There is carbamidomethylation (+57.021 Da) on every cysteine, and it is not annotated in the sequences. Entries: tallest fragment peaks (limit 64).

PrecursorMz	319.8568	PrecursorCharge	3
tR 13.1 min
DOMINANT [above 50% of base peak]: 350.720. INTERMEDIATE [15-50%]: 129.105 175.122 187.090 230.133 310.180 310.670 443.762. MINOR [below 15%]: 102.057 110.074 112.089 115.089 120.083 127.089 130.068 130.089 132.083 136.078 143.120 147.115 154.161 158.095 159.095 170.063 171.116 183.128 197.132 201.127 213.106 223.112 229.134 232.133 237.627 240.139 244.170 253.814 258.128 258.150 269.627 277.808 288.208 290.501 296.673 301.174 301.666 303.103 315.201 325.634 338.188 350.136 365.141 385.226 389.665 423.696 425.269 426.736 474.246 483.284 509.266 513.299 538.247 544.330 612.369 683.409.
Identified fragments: y1 = 175.122; a2 = 230.133; Imm-W = 159.095; Imm-R-17 = 112.089; y2 = 288.208; b2 = 258.128; y1-17 = 158.095; y3-17 = 385.226
Peptide: AWVAKNLR [likely]

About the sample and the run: Sample: Homo sapiens. Sample conditions: material: blood plasma; clinical group: obesity; extract: undepleted plasma digest. Peptides were fragmented with HCD.